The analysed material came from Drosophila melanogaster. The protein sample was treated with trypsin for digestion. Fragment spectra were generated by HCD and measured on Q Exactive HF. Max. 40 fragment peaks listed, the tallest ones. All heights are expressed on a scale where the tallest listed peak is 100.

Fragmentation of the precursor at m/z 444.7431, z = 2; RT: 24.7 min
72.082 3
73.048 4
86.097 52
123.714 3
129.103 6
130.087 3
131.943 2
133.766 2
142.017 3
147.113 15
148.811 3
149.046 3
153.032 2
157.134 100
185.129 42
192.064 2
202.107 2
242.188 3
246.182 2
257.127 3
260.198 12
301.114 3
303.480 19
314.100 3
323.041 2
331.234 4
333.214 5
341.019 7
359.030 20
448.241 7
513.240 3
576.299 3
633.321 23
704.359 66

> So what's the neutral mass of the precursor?
It is 887.472 Da, since (m/z − 1.00728) × 2 gives that value.

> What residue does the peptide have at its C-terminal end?
Lysine, K.

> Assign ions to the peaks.
a2 (157.134); y7 (704.359); imm L/I (86.097); b2 (185.129); y6 (633.321); y1 (147.113); y4 (448.241); y1-H2O (129.103); y3 (333.214); y1-NH3 (130.087); y5 (576.299); imm V (72.082); int. GQD (301.114); int. AGQ (257.127); y2 (246.182)

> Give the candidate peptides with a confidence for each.
1) ALAGQDSVK (near certain, 99%)

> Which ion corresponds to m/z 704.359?
m/z 704.359 corresponds to y7, i.e. the last 7 residues (AGQDSVK), charge 1+.

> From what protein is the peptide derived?
Armadillo repeat-containing protein 6 homolog (CG5721, Q7K486), residues 315 to 323.

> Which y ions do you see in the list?
y1, y2, y3, y4, y5, y6 and y7.

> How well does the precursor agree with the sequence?
A theoretical m/z of 444.7429 puts the error at +0.5 ppm.